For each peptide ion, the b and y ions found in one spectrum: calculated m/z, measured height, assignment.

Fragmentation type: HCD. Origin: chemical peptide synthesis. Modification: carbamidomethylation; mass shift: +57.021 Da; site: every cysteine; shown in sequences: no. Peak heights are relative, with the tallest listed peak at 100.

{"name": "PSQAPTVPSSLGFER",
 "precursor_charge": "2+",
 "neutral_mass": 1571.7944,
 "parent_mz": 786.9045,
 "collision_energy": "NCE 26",
 "peak_mz": [175.119, 185.092, 313.151, 384.188, 481.241, 508.251, 582.288, 595.314, 630.833, 681.357, 694.862, 778.409, 795.400, 892.452, 991.521, 1092.568, 1189.621, 1260.658, 1388.717, 1475.749],
 "height": [3, 3, 28, 55, 2, 3, 3, 10, 3, 16, 2, 9, 2, 72, 4, 6, 100, 18, 1, 2],
 "assignment": ["y1", "b2", "b3", "b4", "b5", "y4", "b6", "y11^2", "y12^2", "b7", "y13^2", "b8", "y7", "y8", "y9", "y10", "y11", "y12", "y13", "y14"]}

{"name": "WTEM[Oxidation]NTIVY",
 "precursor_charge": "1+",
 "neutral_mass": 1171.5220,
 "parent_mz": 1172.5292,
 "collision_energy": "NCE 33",
 "peak_mz": [288.134, 417.177, 564.212, 678.255, 779.303, 892.387],
 "height": [60, 87, 100, 44, 55, 43],
 "assignment": ["b2", "b3", "b4", "b5", "b6", "b7"]}

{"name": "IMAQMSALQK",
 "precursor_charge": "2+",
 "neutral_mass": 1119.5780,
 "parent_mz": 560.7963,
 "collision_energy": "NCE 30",
 "peak_mz": [147.113, 245.132, 275.171, 316.169, 388.255, 403.215, 438.734, 444.228, 459.293, 504.254, 546.325, 575.268, 677.365, 733.337, 805.424, 876.461, 1007.501],
 "height": [14, 33, 7, 6, 7, 4, 3, 4, 7, 6, 19, 1, 34, 2, 21, 100, 26],
 "assignment": ["y1", "b2", "y2", "b3", "y3", "y7^2", "y8^2", "b4", "y4", "y9^2", "y5", "b5", "y6", "b7", "y7", "y8", "y9"]}

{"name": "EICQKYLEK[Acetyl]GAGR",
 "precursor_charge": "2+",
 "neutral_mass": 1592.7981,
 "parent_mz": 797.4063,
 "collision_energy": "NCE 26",
 "peak_mz": [232.140, 360.199, 403.165, 530.305, 531.223, 596.328, 659.347, 676.343, 732.885, 772.431, 822.381, 935.495, 1063.589, 1191.648, 1234.614, 1351.679],
 "height": [10, 18, 6, 24, 5, 4, 32, 84, 30, 48, 17, 100, 31, 18, 6, 15],
 "assignment": ["y2", "y4", "b3", "y5", "b4", "y10^2", "y6", "y11^2", "y12^2", "y7", "b6", "y8", "y9", "y10", "b9", "y11"]}

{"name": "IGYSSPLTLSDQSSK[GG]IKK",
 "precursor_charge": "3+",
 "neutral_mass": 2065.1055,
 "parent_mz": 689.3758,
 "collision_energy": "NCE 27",
 "peak_mz": [147.113, 171.113, 275.208, 334.176, 508.240, 567.809, 605.293, 624.351, 674.875, 731.417, 779.944, 804.494, 819.425, 823.460, 866.976, 932.552, 948.507, 977.018, 1047.579, 1134.611, 1247.695, 1348.743],
 "height": [7, 17, 5, 7, 2, 4, 3, 2, 11, 4, 86, 2, 2, 48, 62, 8, 36, 100, 6, 15, 9, 7],
 "assignment": ["y1", "b2", "y2", "b3", "b5", "y9^2", "b6", "y10^2", "y11^2", "y12^2", "y13^2", "y6", "b8", "y14^2", "y15^2", "y7", "y16^2", "y17^2", "y8", "y9", "y10", "y11"]}

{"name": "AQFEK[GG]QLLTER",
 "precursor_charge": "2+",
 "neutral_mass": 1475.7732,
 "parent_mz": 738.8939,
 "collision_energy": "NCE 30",
 "peak_mz": [175.119, 200.103, 304.162, 347.171, 405.209, 476.214, 501.291, 518.293, 565.812, 631.377, 639.346, 703.375, 718.352, 759.436, 846.410, 959.495, 1001.574, 1072.579, 1130.616, 1173.626, 1277.685, 1302.669],
 "height": [24, 100, 19, 22, 75, 8, 20, 61, 6, 55, 76, 7, 11, 82, 5, 8, 66, 11, 58, 3, 93, 2],
 "assignment": ["y1", "b2", "y2", "b3", "y3", "b4", "y7^2", "y4", "y8^2", "y5", "y9^2", "y10^2", "b5", "y6", "b6", "b7", "y7", "b8", "y8", "b9", "y9", "b10"]}